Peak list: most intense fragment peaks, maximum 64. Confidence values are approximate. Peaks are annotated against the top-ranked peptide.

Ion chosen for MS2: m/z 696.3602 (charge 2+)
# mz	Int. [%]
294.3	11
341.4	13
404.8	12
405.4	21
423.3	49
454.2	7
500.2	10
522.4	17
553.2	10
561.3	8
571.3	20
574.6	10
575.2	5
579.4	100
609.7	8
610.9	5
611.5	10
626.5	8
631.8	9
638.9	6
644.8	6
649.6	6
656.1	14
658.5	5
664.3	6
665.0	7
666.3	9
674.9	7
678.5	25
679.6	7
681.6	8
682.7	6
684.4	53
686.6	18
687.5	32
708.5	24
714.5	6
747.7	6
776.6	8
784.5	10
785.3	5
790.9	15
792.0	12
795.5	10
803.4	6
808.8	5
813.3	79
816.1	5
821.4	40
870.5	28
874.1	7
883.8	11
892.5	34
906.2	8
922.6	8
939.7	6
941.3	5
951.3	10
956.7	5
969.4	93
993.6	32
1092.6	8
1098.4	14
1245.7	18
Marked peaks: 294.3 (y2), 423.3 (y3), 522.4 (y4), 579.4 (y5), 708.5 (y6), 821.4 (y7), 892.5 (y8), 993.6 (y9), 1092.6 (y10), 611.5 (y11++), 500.2 (b5), 571.3 (b6), 684.4 (b7), 813.3 (b8), 870.5 (b9), 969.4 (b10), 1098.4 (b11), 1245.7 (b12), 561.3 (y5-H2O), 803.4 (y7-H2O), 795.5 (b8-H2O), 687.5 (parent-H2O++)
Sequences that fit:
1) AVEVTALEGVEM(ox)K (prob. 99%)
Monoisotopic mass: 1390.7014 Da
Backbone bonds with an ion: 11 of 12
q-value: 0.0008
Neutral mass: 1390.706 Da

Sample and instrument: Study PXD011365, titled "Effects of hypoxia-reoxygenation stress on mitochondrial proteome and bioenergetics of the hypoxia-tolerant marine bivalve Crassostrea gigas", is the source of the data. Sample: Magallana gigas. The sample: material: gill mitochondria. Proteins were proteolysed with trypsin. Ion dissociation was performed by CID. Low-resolution MS/MS; allow 0.5 m/z on fragment masses.